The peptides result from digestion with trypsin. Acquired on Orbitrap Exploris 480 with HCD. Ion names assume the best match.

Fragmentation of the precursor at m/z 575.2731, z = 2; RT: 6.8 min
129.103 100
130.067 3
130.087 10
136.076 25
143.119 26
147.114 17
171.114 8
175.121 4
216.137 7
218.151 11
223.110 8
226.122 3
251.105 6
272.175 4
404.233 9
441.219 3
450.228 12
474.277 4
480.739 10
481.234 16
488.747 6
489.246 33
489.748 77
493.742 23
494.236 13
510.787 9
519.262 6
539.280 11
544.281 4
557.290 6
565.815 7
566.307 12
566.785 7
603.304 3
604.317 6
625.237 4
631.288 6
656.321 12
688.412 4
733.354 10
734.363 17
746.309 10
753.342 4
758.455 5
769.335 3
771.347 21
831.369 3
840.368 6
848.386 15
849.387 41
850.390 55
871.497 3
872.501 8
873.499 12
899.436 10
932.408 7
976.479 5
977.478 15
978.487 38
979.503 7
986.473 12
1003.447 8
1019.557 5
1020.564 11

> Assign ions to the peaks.
147.114 y1 | 218.151 y2 | 404.233 y3 | 519.262 y4 | 656.321 y5 | 771.347 y6 | 899.436 y7 | 450.228 y7++ | 986.473 y8 | 493.742 y8++ | 251.105 b2 | 494.236 b4 | 631.288 b5 | 746.309 b6 | 932.408 b7 | 1003.447 b8 | 129.103 y1-H2O | 130.087 y1-NH3 | 753.342 y6-H2O | 441.219 y7-H2O++ | 223.110 a2 | 136.076 immonium Y

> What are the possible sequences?
YSKDHDWAK
Conf.: 99%